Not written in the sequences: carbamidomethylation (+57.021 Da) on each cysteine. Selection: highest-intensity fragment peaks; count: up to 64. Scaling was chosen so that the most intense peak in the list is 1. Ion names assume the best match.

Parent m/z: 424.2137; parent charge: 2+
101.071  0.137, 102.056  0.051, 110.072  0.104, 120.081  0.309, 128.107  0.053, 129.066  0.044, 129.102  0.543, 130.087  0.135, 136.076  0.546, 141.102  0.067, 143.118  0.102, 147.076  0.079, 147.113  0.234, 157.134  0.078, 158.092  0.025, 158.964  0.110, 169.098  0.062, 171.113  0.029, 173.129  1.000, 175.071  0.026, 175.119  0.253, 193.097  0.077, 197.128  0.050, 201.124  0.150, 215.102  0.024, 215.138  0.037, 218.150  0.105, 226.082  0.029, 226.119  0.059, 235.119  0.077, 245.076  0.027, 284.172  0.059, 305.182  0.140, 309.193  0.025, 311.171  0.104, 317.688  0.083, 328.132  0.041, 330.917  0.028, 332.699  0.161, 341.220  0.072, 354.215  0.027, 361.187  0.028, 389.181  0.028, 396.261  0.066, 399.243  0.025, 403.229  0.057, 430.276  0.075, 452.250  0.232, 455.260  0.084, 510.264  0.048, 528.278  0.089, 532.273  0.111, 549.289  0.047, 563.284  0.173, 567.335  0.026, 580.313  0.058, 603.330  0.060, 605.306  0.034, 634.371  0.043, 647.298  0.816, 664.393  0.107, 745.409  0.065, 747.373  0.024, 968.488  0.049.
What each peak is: Imm-E = 102.056 | y1-NH3 = 158.092 | a2 = 173.129 | y1 = 175.119 | b2 = 201.124 | y3 = 403.229 | y4 = 532.273 | y5 = 647.298
Peptide matches:
1. TVDELDR [0.90]
Chemical formula: C34H58N10O15 | Calculated monoisotopic mass: 846.4083 Da | Error: +5.3 ppm | Share of listed intensity explained: 32% | Backbone bonds with an ion: 4 of 6 | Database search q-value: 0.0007 | Neutral mass: 846.413 Da | Order not shown by the fragments: T1-V2, L5-D6

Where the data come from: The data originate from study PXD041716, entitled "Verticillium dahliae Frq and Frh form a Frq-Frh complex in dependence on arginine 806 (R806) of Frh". The specimen is from Verticillium dahliae JR2. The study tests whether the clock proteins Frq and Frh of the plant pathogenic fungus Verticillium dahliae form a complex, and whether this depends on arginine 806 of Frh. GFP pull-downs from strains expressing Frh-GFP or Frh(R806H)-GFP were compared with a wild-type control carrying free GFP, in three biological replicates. For digestion, trypsin was used. Mass spectrometer: Q Exactive HF. Multiply charged fragments may be listed at their singly charged m/z, since the data were charge-deconvoluted.